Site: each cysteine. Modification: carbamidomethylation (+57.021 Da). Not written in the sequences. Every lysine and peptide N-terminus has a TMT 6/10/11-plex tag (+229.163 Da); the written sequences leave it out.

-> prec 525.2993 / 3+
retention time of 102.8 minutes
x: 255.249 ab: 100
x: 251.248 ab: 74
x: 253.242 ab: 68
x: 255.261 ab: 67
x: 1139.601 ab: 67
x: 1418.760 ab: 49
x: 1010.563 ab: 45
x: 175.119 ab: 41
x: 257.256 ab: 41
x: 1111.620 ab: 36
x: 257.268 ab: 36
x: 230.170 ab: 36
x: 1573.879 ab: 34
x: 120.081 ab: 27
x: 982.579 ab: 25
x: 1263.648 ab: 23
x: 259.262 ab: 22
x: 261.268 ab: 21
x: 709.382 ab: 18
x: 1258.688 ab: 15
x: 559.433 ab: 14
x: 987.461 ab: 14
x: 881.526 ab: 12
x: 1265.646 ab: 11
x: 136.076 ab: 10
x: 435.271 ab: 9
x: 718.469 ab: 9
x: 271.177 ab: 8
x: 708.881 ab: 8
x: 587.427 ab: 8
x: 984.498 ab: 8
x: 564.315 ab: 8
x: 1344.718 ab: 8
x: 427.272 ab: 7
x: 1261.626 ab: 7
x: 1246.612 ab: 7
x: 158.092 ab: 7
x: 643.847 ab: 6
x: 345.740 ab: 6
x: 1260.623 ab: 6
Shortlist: {"KMYEEFLR": "99%"}
Modifications: only the fixed ones; Elemental formula: C67[13C]8H118N14[15N]2O18S; Calculated mass: 1572.8740 Da; Share of listed intensity explained: 24%; Taxon: Cyprinodon variegatus; Neutral mass: 1572.876 Da
Ion assignments:
x: 255.249 ab: 100 ion: unknown
x: 251.248 ab: 74 ion: unknown
x: 253.242 ab: 68 ion: unknown
x: 255.261 ab: 67 ion: unknown
x: 1139.601 ab: 67 ion: unknown
x: 1418.760 ab: 49 ion: unknown
x: 1010.563 ab: 45 ion: unknown
x: 175.119 ab: 41 ion: y1
x: 257.256 ab: 41 ion: unknown
x: 1111.620 ab: 36 ion: unknown
x: 257.268 ab: 36 ion: unknown
x: 230.170 ab: 36 ion: whole tag
x: 1573.879 ab: 34 ion: prec
x: 120.081 ab: 27 ion: immonium F
x: 982.579 ab: 25 ion: unknown
x: 1263.648 ab: 23 ion: unknown
x: 259.262 ab: 22 ion: unknown
x: 261.268 ab: 21 ion: unknown
x: 709.382 ab: 18 ion: unknown
x: 1258.688 ab: 15 ion: unknown
x: 559.433 ab: 14 ion: a1
x: 987.461 ab: 14 ion: y7
x: 881.526 ab: 12 ion: b3
x: 1265.646 ab: 11 ion: unknown
x: 136.076 ab: 10 ion: immonium Y
x: 435.271 ab: 9 ion: y3
x: 718.469 ab: 9 ion: b2
x: 271.177 ab: 8 ion: y2-NH3
x: 708.881 ab: 8 ion: unknown
x: 587.427 ab: 8 ion: b1
x: 984.498 ab: 8 ion: unknown
x: 564.315 ab: 8 ion: y4
x: 1344.718 ab: 8 ion: unknown
x: 427.272 ab: 7 ion: unknown
x: 1261.626 ab: 7 ion: unknown
x: 1246.612 ab: 7 ion: unknown
x: 158.092 ab: 7 ion: y1-NH3
x: 643.847 ab: 6 ion: b6²⁺
x: 345.740 ab: 6 ion: unknown
x: 1260.623 ab: 6 ion: unknown

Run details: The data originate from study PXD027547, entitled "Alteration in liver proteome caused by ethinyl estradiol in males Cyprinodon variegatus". Origin (species): Cyprinodon variegatus. Conditions of this sample: run type: fraction series; material: liver; sex: male; TMT mix: 5 ethinyl estradiol 100 ng/L pools and 5 solvent control (DMSO) pools; time: 7 days exposure. Proteins were cut into peptides with trypsin. Instrument of acquisition: LTQ Orbitrap Elite.